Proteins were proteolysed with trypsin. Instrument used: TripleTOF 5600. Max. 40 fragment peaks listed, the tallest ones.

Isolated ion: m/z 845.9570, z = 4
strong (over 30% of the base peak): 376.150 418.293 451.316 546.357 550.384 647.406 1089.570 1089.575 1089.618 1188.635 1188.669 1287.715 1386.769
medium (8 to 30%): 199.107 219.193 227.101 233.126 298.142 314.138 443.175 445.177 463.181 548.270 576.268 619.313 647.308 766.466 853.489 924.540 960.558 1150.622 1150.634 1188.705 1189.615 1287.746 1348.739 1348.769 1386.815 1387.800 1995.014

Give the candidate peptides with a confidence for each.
{"[+304.2054]-IQTPTDEVVVPYDSLAPTPEASSEVK[+304.2054]": "confident, 99%"}

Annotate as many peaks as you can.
{"y1": 451.316, "y2": 550.384, "y4": 766.466, "y5": 853.489, "y6": 924.540, "y8": 1150.622, "y10": 1348.739, "y16": 1995.014, "b1": 418.293, "b2": 546.357, "b3": 647.406, "b7": 1089.575, "b8": 1188.635, "b9": 1287.715, "b10": 1386.769, "internal-TP": 199.107, "internal-PE": 227.101, "internal-PYD": 376.150, "internal-PTDE": 443.175, "internal-PYDS": 463.181, "internal-PYDSL": 576.268}

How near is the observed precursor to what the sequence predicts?
m/z calculated: 845.9538. Resulting error: +3.8 ppm.

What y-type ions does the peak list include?
y1, y2, y4, y5, y6, y8, y10 and y16.

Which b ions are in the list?
b1, b2, b3, b7, b8, b9 and b10.

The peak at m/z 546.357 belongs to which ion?
m/z 546.357: b2, the first 2 residues (IQ), charge 1+.